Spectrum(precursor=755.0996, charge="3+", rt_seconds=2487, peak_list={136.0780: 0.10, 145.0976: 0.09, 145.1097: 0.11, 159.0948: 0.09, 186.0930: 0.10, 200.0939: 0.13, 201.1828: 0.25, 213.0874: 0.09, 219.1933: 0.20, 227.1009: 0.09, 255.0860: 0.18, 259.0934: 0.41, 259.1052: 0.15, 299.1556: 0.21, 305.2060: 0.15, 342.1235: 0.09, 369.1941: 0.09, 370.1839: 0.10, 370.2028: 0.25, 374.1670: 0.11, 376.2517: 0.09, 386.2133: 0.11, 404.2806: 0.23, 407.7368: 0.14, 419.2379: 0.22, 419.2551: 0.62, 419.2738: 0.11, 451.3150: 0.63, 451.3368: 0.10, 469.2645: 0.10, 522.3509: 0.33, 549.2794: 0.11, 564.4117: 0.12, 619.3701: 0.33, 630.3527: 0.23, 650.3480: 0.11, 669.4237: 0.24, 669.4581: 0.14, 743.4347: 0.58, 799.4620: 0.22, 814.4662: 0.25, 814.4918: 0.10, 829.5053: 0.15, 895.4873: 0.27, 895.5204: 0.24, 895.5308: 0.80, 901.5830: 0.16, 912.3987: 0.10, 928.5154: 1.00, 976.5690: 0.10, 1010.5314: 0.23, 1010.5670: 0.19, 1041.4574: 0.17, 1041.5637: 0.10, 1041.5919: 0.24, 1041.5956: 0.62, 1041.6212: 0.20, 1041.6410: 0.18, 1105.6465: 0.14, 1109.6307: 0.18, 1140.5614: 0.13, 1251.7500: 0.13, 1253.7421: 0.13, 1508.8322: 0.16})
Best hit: [iTRAQ8plex]-NPNLANLLVDPEFAK[iTRAQ8plex], probability 0.99
Modifications: an iTRAQ 8-plex tag on the N-terminus and an iTRAQ 8-plex tag on K15 | Formula: C89[13C]14H167N25[15N]2O29 | Intensity explained: 38% | Bond coverage: 12 of 14 | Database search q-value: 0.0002 | Residues the ladder does not order: P2-N3, P11-E12
Labelled peaks: 419.2551 -> b1 | 451.3150 -> y1 | 522.3509 -> y2 | 630.3527 -> b3 | 669.4237 -> y3 | 743.4347 -> b4 | 814.4662 -> b5 | 895.5204 -> y5 | 928.5154 -> b6 | 1010.5314 -> y6 | 1041.5956 -> b7 | 1109.6307 -> y7 | 1253.7421 -> b9

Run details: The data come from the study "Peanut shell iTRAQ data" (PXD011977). Sample origin: Arachis hypogaea. Protease: trypsin. Instrument for these spectra: TripleTOF 5600.